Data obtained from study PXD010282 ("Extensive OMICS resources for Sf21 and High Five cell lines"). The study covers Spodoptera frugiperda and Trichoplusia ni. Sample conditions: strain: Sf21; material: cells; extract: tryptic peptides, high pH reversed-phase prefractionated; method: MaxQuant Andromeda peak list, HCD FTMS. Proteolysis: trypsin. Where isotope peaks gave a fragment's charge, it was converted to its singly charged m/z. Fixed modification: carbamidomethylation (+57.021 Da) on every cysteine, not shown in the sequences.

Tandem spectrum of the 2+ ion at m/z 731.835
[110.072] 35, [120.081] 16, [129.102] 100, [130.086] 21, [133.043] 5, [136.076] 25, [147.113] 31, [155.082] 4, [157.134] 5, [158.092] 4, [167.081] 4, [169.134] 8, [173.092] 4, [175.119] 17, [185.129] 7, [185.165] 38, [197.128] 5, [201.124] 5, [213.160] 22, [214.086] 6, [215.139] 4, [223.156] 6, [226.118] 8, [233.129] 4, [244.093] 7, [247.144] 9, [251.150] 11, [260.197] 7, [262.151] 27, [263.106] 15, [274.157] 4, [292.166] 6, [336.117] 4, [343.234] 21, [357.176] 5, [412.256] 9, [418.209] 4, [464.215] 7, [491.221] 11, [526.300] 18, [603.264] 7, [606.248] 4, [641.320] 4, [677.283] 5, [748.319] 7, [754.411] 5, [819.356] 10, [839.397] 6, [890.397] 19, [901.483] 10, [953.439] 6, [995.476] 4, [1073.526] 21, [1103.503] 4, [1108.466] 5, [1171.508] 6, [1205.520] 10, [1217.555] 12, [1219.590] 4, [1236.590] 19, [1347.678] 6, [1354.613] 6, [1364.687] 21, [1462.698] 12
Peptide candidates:
1. KYGDFLDNS(+79.97)PVK: confident, 99%
Mods: phosphorylation on S9; Intensity explained: 45%; Measured neutral mass: 1461.655 Da; Order taken from the database: K1-Y2, G3-D4, F5-D7, P10-V11
Peak labels:
147.113 y1
343.234 y3
1171.508 y10
292.166 b2
464.215 b4
839.397 b7
953.439 b8
129.102 y1-H2O
130.086 y1-NH3
412.256 y4-H3PO4
526.300 y5-H3PO4
641.320 y6-H3PO4
754.411 y7-H3PO4
901.483 y8-H3PO4
1073.526 y10-H3PO4
1236.590 y11-H3PO4
274.157 b2-H2O
336.117 int YGD
120.081 imm(F)
136.076 imm(Y)